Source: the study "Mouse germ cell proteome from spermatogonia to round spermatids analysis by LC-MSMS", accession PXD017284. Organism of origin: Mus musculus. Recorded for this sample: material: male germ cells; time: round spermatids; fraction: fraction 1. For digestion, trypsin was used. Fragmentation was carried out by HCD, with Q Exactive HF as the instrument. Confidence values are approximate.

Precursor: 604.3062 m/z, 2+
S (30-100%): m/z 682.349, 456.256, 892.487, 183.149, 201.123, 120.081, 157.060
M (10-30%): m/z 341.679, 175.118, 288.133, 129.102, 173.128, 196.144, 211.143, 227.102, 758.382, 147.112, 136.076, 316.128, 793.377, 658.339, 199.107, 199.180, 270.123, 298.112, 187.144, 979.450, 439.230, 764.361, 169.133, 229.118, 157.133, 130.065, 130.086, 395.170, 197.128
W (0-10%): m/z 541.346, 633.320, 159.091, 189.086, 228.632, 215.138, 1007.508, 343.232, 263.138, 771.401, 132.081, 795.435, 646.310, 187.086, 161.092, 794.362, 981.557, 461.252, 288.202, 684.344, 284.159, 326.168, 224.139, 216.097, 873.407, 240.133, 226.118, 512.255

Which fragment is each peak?
175.118 [y1 +R]; 456.256 [y4 +PPS]; 682.349 [y6 +PE]; 341.679 [y6 2+]; 795.435 [y7 +L]; 892.487 [y8 +P]; 316.128 [b2 +EW]; 439.230 [y4-NH3]; 395.170 [b3-H2O]; 288.133 [a2]; 159.091 [immonium W]

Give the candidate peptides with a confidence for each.
EWPLPEPPSR
Certainty: 99%

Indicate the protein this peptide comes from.
Lipase maturation factor 1 (Lmf1, Q3U3R4), residues 562 to 571.